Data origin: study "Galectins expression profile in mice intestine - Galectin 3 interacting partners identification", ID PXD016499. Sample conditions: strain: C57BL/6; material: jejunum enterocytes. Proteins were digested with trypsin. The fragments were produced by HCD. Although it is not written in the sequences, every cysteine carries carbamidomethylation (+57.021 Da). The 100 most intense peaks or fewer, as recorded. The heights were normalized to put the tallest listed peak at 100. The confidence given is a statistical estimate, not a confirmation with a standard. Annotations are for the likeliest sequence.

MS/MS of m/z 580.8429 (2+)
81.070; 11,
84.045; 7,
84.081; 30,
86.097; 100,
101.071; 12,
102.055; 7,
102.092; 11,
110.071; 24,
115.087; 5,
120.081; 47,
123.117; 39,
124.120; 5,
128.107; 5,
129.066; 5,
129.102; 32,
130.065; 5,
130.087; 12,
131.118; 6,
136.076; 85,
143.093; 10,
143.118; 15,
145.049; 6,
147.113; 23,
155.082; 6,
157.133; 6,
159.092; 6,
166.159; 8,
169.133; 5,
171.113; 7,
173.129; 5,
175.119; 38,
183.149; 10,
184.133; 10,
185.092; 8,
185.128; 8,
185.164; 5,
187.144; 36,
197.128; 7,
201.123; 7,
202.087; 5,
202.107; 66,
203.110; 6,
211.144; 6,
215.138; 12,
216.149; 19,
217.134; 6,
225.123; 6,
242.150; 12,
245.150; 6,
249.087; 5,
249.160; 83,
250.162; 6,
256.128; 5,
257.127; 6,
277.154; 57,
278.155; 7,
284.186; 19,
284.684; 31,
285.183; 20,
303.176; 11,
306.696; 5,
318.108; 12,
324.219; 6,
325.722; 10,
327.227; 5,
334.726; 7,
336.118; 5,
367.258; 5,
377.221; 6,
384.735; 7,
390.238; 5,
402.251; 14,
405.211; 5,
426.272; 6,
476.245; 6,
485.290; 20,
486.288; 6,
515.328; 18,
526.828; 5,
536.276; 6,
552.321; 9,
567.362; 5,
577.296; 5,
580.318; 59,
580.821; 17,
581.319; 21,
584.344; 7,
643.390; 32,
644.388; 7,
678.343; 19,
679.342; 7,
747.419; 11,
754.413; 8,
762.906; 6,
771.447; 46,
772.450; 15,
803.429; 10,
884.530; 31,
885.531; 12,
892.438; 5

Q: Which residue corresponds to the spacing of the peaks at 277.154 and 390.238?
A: Here the gap is 113.084, a match for leucine or isoleucine (L/I) with its residue mass of 113.084.

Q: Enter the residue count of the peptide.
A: The peptide is 9 residues long.

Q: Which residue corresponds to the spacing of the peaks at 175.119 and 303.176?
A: Difference 128.057, in line with glutamine (Q) (residue mass 128.059).

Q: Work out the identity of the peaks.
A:
* 175.12 = y1 +R
* 303.18 = y2 +Q
* 402.25 = y3 +V
* 515.33 = y4 +I
* 643.39 = y5 +Q
* 771.45 = y6 +Q
* 884.53 = y7 +I
* 277.15 = b2 +LY
* 390.24 = b3 +I
* 754.41 = y6-NH3
* 249.16 = a2
* 405.21 = internal YIQ
* 84.05 = imm Q-NH3
* 86.10 = imm L/I
* 101.07 = imm Q
* 136.08 = imm Y
* 250.16 = a2 13C
* 278.16 = b2 13C
* 644.39 = y5 13C
* 772.45 = y6 13C
* 885.53 = y7 13C

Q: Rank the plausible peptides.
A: LYIQQIVQR
Certainty: very high, 99%
Next best: n/a

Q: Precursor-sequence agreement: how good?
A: Calc. m/z 580.8429, error -0.1 ppm.

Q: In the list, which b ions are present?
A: b2 and b3.

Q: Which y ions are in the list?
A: y1, y2, y3, y4, y5, y6 and y7.